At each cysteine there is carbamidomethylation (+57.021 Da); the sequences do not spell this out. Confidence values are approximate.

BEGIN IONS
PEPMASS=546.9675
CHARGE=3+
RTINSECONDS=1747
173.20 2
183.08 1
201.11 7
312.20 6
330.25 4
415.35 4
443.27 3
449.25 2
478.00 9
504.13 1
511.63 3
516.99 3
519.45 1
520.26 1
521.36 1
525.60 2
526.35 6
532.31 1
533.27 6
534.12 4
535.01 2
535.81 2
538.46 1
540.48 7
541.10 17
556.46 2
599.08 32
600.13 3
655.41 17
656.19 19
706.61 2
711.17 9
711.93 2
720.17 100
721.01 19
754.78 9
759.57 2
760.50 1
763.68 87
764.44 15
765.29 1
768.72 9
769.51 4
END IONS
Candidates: {"ISEILEGHQIQLMK": "confident"}
Mods: none
Theoretical neutral mass: 1637.8811 Da
Precursor error: -0.2 ppm
Matched intensity: 73%
Bonds covered: 5 of 13
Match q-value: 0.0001
Neutral mass: 1637.881 Da
Order not fixed by the main ion series: L5-E6, G7-K14
Fragment assignments: 173.20 -> a(2) | 201.11 -> b(2) | 312.20 -> b(3)-H2O | 330.25 -> b(3) | 415.35 -> a(4) | 443.27 -> b(4) | 478.00 -> y(8)(2+) | 533.27 -> y(9)-H2O(2+) | 541.10 -> p-H2O(3+) | 599.08 -> y(10)(2+) | 655.41 -> y(11)(2+) | 711.17 -> y(12)-H2O(2+) | 720.17 -> y(12)(2+) | 754.78 -> y(13)-H2O(2+) or y(13)-NH3(2+) | 763.68 -> y(13)(2+)

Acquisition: Biological source: Eubacterium limosum. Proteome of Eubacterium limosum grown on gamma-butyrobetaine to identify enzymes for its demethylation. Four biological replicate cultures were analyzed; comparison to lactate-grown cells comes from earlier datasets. Conditions of this sample: strain: ATCC 8486; genome: CP019962.1; material: cells; treatment: gamma-butyrobetaine as growth substrate; dose: 50 mM; medium: defined anaerobic low salt medium. Proteolytic enzyme: trypsin. Data acquired on Orbitrap Fusion. Fragment masses are of low resolution, good to about 0.5 m/z.